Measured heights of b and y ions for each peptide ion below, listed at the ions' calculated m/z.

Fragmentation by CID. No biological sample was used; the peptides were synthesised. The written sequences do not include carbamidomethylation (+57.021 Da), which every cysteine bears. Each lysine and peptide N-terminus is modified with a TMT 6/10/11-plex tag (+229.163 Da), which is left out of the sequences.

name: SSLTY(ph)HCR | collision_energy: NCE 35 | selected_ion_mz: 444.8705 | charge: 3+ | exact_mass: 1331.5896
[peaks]
'175.119': 25 = y1
'236.608': 18 = y3 2+
'317.202': 17 = b1
'335.150': 50 = y2
'358.123': 31 = y4 2+
'404.234': 36 = b2
'408.647': 100 = y5 2+
'465.189': 15 = y6 2+
'472.209': 39 = y3
'499.731': 16 = b6 2+
'508.705': 36 = y7 2+
'517.318': 27 = b3
'579.746': 40 = b7 2+
'618.366': 19 = b4
'715.238': 35 = y4
'816.286': 11 = y5
'861.396': 4 = b5
'929.370': 3 = y6

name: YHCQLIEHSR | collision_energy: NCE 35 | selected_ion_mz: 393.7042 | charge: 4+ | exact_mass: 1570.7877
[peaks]
'175.119': 8 = y1
'200.109': 14 = y3 2+
'214.450': 3 = y5 3+
'252.145': 58 = y6 3+
'262.151': 27 = y2
'264.630': 2 = y4 2+
'265.650': 34 = b2 2+
'294.831': 2 = y7 3+
'321.172': 5 = y5 2+
'345.665': 13 = b3 2+
'348.175': 42 = y8 3+
'377.714': 61 = y6 2+
'399.210': 15 = y3
'409.694': 41 = b4 2+
'437.555': 20 = b8 3+
'466.237': 100 = b5 2+
'521.759': 45 = y8 2+
'522.779': 16 = b6 2+
'528.253': 22 = y4
'530.292': 27 = b2
'587.300': 25 = b7 2+
'641.337': 5 = y5
'690.323': 3 = b3
'754.421': 3 = y6

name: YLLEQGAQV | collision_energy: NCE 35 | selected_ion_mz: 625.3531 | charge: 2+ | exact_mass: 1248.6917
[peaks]
'246.145': 9 = y2
'317.182': 3 = y3
'374.203': 4 = y4
'393.234': 2 = b1
'502.262': 100 = y5
'506.318': 8 = b2
'619.402': 8 = b3
'631.305': 1 = y6
'744.389': 2 = y7
'748.444': 29 = b4
'876.503': 23 = b5
'933.524': 14 = b6
'1004.561': 40 = b7
'1132.620': 1 = b8

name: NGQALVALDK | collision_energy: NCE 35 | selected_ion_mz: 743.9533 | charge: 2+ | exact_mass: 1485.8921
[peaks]
'344.213': 12 = b1
'376.276': 100 = y1
'401.235': 8 = b2
'491.303': 18 = y2
'529.293': 26 = b3
'572.350': 5 = y9 2+
'600.330': 29 = b4
'604.387': 21 = y3
'675.424': 59 = y4
'713.414': 52 = b5
'774.492': 30 = y5
'812.483': 51 = b6
'883.520': 30 = b7
'887.576': 23 = y6
'958.613': 22 = y7
'996.604': 18 = b8
'1086.672': 4 = y8
'1111.631': 85 = b9
'1143.693': 13 = y9

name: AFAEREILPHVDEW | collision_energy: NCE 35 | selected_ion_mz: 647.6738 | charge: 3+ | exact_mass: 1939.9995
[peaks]
'334.140': 3 = y2
'343.151': 6 = y5 2+
'402.732': 6 = b5 2+
'449.167': 9 = y3
'467.253': 6 = b6 2+
'504.761': 3 = y8 2+
'519.313': 6 = b3
'523.795': 17 = b7 2+
'548.235': 9 = y4
'569.282': 6 = y9 2+
'580.337': 57 = b8 2+
'628.864': 23 = b9 2+
'685.294': 3 = y5
'697.393': 100 = b10 2+
'747.373': 46 = y12 2+
'782.347': 29 = y6
'804.457': 46 = b5
'820.907': 6 = y13 2+
'868.962': 20 = b13 2+
'895.431': 11 = y7
'1137.557': 3 = y9
'1159.667': 6 = b8

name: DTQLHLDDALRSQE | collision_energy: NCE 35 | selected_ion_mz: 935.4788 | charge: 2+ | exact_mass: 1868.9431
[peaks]
'345.197': 31 = b1
'574.303': 38 = b3
'584.296': 6 = b8 2+
'619.814': 6 = b9 2+
'648.831': 6 = y11 2+
'687.387': 31 = b4
'703.373': 94 = y6
'754.407': 81 = b11 2+
'763.384': 12 = y13 2+
'797.923': 6 = b12 2+
'818.400': 100 = y7
'824.446': 31 = b5
'861.952': 56 = b13 2+
'1046.511': 19 = y9
'1052.557': 62 = b7
'1167.584': 69 = b8
'1183.570': 38 = y10
'1296.654': 31 = y11
'1351.706': 6 = b10
'1525.760': 25 = y13

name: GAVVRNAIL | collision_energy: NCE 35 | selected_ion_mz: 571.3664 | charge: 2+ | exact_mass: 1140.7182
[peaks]
'245.186': 3 = y2
'287.192': 3 = b1
'343.221': 2 = y6 2+
'356.737': 19 = b5 2+
'358.229': 6 = b2
'392.756': 1 = y7 2+
'413.758': 28 = b6 2+
'430.266': 1 = y4
'449.277': 50 = b7 2+
'457.297': 25 = b3
'505.819': 100 = b8 2+
'556.366': 45 = b4
'586.367': 2 = y5
'685.436': 8 = y6
'712.467': 5 = b5
'784.504': 8 = y7
'855.541': 10 = y8
'897.547': 3 = b7
'1010.631': 1 = b8

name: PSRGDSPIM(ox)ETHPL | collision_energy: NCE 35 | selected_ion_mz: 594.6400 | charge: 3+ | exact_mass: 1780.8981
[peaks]
'229.155': 26 = y2
'366.214': 2 = y3
'372.173': 28 = y6 2+
'415.222': 4 = b6 2+
'428.715': 1 = y7 2+
'463.748': 2 = b7 2+
'467.261': 7 = y4
'477.242': 2 = y8 2+
'520.290': 4 = b8 2+
'520.758': 3 = y9 2+
'570.356': 4 = b3
'578.271': 11 = y10 2+
'658.329': 21 = b10 2+
'684.832': 1 = y12 2+
'708.853': 12 = b11 2+
'728.348': 2 = y13 2+
'742.405': 4 = b5
'743.339': 3 = y6
'777.383': 100 = b12 2+
'1040.508': 5 = y9